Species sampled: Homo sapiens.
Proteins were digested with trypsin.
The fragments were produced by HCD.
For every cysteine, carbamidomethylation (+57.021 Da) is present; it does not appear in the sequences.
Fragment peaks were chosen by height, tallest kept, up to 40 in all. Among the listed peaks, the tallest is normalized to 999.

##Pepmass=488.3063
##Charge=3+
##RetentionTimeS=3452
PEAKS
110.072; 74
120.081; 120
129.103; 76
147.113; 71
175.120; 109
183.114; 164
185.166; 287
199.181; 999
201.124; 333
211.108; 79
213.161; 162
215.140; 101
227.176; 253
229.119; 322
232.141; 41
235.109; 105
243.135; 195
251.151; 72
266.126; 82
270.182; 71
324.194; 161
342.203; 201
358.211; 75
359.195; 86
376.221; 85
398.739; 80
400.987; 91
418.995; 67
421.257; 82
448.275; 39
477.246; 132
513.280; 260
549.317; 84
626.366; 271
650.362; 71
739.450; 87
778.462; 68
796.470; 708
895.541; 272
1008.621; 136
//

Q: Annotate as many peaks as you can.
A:
199.181 → a2+
796.470 → y7+
201.124 → internal-EV-CO
229.119 → internal-EV
185.166 → internal-VL-CO
895.541 → y8+
626.366 → y5+
513.280 → y4+
227.176 → b2+
342.203 → internal-LEV
243.135 → internal-LE
213.161 → internal-VL
324.194 → internal-LEV-H2O
1008.621 → y9+
215.140 → internal-LE-CO
739.450 → y6+
359.195 → y3-NH3+
376.221 → y3+
266.126 → internal-HQ
421.257 → internal-GIIH
398.739 → y7++
211.108 → internal-EV-H2O
129.103 → y1-H2O+
358.211 → y3-H2O+
110.072 → immonium H
251.151 → internal-IH
270.182 → internal-LVG
147.113 → y1+
778.462 → y7-H2O+
448.275 → y8++

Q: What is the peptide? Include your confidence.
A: LLEVLVGIIHQTK (99%)